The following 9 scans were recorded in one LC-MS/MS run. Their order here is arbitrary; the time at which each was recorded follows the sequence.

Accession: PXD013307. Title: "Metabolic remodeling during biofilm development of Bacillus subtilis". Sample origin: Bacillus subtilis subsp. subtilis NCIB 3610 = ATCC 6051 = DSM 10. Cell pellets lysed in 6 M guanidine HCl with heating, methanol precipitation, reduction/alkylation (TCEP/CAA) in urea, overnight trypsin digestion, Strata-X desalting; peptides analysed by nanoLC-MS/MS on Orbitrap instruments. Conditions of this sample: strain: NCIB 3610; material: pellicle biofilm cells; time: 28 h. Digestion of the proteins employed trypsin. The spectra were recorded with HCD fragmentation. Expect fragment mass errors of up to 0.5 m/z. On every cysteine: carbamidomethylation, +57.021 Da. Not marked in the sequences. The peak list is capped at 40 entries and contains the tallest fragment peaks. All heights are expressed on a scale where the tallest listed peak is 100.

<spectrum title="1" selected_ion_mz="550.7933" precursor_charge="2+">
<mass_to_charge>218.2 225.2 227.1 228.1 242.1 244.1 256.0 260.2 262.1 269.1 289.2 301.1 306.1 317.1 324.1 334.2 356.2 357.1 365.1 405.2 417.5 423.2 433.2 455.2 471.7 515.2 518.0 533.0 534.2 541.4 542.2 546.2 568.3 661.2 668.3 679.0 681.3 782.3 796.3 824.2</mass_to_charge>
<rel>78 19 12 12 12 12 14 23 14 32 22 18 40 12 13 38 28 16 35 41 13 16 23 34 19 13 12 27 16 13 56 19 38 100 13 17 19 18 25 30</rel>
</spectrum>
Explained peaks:
269.1: y2
301.1: b3-H2O
356.2: y3
455.2: y4
471.7: y8++
515.2: b5-H2O
542.2: precursor-H2O++
568.3: y5
681.3: y6
782.3: y7
What it could be: {"GTCTLIVSHI": "99%"}
Retention time: 40.1 min

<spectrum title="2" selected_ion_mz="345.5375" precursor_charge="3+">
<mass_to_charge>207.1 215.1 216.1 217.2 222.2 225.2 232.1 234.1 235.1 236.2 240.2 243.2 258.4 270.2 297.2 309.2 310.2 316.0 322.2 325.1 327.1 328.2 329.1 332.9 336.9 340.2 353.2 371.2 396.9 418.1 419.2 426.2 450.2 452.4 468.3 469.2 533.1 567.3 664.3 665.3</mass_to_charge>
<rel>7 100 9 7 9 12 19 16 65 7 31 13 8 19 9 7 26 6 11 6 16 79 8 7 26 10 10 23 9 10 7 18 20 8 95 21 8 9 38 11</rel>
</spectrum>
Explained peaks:
215.1: a2
234.1: y2
235.1: y4++ or b4++
243.2: b2
353.2: b3-H2O or y3-H2O
371.2: y3 or b3
396.9: y7++
450.2: y4-H2O or b4-H2O
468.3: y4 or b4
567.3: y5 or b5
664.3: y6 or b6
What it could be: {"LEKPVPHSK": "99%"}
Retention time: 16.4 min

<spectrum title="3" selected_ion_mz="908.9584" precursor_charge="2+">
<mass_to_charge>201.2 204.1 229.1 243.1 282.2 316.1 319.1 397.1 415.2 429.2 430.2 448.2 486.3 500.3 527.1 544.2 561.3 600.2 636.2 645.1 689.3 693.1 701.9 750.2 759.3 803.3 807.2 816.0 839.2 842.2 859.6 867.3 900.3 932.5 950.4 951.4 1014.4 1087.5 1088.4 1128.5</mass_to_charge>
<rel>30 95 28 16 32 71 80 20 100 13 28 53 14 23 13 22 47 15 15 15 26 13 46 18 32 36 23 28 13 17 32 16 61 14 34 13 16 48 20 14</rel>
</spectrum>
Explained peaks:
204.1: y2
282.2: b3-H2O
319.1: y3
397.1: b4-H2O
415.2: b4
430.2: y4-H2O
448.2: y4
500.3: a5
544.2: y5-NH3 or y9++
561.3: y5
689.3: y6
701.9: y12++
759.3: y13++
803.3: y7
816.0: y14++
859.6: y15++
867.3: b8
900.3: precursor-H2O++
932.5: y8-H2O
950.4: y8
951.4: y8 13C
1014.4: b9
1087.5: y9
1088.4: y9 13C
1128.5: b10
What it could be: {"VSIDISDHFNKLEDGK": "99%"}
Retention time: 36.0 min

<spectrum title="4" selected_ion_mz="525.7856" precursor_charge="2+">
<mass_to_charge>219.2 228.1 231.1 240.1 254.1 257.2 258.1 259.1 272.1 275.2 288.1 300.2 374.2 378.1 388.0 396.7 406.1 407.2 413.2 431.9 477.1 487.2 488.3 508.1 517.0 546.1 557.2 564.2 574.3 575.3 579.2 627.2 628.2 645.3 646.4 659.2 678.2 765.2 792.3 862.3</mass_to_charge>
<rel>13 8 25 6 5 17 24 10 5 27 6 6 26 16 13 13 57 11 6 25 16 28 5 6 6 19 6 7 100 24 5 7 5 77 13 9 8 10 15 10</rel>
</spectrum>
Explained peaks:
231.1: a2
257.2: y2-H2O
258.1: y2-NH3
275.2: y2
288.1: y5++
374.2: y3
378.1: a3
396.7: y7++
406.1: b3
407.2: b3 13C
477.1: b4
487.2: y4
488.3: y4 13C
546.1: b5-H2O
557.2: y5-NH3
564.2: b5
574.3: y5
575.3: y5 13C
645.3: y6
646.4: y6 13C
659.2: b6-H2O
792.3: y7
What it could be: {"[Gln->pyro-Glu]-QFFASLVQK": "99%"}
Retention time: 56.1 min

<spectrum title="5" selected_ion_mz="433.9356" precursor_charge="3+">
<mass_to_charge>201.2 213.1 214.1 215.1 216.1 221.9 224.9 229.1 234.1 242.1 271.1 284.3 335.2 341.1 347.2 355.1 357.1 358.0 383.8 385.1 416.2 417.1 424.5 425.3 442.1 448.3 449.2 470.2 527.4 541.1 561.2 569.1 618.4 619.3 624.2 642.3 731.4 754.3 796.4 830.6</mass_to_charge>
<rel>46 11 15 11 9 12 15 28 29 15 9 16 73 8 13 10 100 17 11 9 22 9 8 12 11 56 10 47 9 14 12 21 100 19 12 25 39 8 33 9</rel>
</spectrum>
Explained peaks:
201.2: a2
224.9: y4++
229.1: b2
234.1: y2
335.2: y3
357.1: b3
358.0: b3 13C
416.2: y8++
448.3: y4
449.2: y4 13C
470.2: b4
561.2: y5
618.4: y6
619.3: y6 13C
731.4: y7
830.6: y8
What it could be: {"DLQIVLGLITSK": "99%"}
Retention time: 61.5 min

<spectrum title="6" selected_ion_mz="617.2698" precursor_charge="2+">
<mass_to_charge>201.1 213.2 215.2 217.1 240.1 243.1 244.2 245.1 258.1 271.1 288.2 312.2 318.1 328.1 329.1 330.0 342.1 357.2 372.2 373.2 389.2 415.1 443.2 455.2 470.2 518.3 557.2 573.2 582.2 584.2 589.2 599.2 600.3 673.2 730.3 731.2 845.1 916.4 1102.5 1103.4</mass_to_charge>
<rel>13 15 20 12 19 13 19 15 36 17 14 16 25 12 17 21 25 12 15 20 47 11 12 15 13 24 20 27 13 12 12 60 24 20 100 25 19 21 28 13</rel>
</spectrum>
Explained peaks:
258.1: y2-H2O
318.1: b3
372.2: y3-NH3
389.2: y3
518.3: y4
730.3: y6
731.2: y6 13C
916.4: y8
1102.5: y10
1103.4: y10 13C
What it could be: {"MGEADPDELEK": "99%"}
Retention time: 24.9 min

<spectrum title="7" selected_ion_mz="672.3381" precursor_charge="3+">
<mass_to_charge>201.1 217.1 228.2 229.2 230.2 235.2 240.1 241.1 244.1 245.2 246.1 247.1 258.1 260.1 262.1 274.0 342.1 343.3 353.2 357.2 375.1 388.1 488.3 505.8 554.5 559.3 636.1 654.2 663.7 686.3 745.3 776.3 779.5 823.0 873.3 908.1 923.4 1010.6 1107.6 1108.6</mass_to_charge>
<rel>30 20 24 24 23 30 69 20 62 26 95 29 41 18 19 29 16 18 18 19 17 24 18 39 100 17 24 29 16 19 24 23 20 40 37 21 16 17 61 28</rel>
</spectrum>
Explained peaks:
240.1: b2-H2O
258.1: b2
353.2: b3-H2O
505.8: y8++
554.5: y9++
636.1: y10++ or b10++
686.3: y11++
745.3: y6 or b6
779.5: y12++
823.0: y13++
873.3: y7
1010.6: y8
1107.6: y9
1108.6: y9 13C
What it could be: {"EQLSWTYPHQEVTQIR": "99%"}
Retention time: 38.3 min

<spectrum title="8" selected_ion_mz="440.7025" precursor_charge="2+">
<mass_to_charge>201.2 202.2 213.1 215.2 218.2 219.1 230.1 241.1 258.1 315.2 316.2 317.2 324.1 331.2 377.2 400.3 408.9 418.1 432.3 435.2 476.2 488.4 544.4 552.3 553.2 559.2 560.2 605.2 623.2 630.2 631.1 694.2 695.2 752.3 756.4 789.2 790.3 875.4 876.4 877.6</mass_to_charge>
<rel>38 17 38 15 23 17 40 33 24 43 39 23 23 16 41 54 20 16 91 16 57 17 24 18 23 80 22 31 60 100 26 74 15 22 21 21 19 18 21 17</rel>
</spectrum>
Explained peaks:
230.1: a2
258.1: b2
377.2: y3 or a3
476.2: y4
623.2: y5
694.2: y6
695.2: y6 13C
What it could be: {"WAM[Oxidation]VSDR": "98%"}
Retention time: 21.4 min

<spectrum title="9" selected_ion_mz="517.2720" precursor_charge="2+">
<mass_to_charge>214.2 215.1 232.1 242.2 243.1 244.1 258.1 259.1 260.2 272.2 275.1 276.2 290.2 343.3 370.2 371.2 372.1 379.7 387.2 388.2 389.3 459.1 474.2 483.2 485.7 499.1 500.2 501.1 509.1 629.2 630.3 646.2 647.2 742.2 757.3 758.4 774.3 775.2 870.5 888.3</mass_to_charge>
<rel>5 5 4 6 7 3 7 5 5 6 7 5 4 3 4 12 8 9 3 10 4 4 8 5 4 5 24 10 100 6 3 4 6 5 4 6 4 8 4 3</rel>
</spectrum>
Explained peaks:
232.1: a2
242.2: b2-H2O
243.1: b2-NH3
258.1: y2-NH3
275.1: y2
371.2: b3-NH3 or y3-NH3
388.2: b3 or y3
499.1: b4-H2O
500.2: b4-NH3
501.1: b4-NH3 13C
509.1: precursor-NH3++
742.2: b6-NH3
757.3: y6-NH3
774.3: y6
870.5: b7-NH3
888.3: y7-NH3
What it could be: {"QMQEELKK": "95%"}
Retention time: 17.7 min